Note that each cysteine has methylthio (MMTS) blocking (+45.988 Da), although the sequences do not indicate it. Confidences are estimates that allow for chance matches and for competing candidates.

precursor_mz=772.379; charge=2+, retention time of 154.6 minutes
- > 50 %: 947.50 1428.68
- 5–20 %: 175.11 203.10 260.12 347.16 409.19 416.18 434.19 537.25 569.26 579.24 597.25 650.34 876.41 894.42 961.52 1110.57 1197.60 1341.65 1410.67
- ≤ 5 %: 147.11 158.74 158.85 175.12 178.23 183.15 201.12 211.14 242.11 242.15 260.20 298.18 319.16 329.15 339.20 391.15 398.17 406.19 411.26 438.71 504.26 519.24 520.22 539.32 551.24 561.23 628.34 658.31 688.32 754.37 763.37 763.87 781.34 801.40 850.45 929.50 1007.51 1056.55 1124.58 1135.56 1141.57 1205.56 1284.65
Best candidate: SSGTSYPDVLKCLK
Chance of being right: 0.90
Modified residues: only the fixed ones
Elemental formula: C66H110N16O22S2
Explained intensity: 6%
Bonds covered: 5 of 13
Taxon: Bos taurus
Observed mass: 1542.743 Da
Residues whose order the peaks leave open: S1-S5, P7-K11
Annotated peaks: 147.11: y1 | 260.20: y2 | 409.19: y3 | 961.52: y8 | 1124.58: y9 | 1135.56: b11 | 763.37: parent-H2O^2

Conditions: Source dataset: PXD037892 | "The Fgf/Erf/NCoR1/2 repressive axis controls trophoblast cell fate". Derived from Mus musculus. Sample details: strain: TSGFP trophoblast stem cell line; material: trophoblast stem cells; genotype: Tbl1x-3xFlag overexpression; treatment: PD0325901; dose: 3 µM; extract: anti-FLAG co-immunoprecipitation of nuclear extract, on-bead digest; method: Orbitrap Fusion Lumos. Proteolysis: trypsin. Tandem mass spectra were obtained by HCD.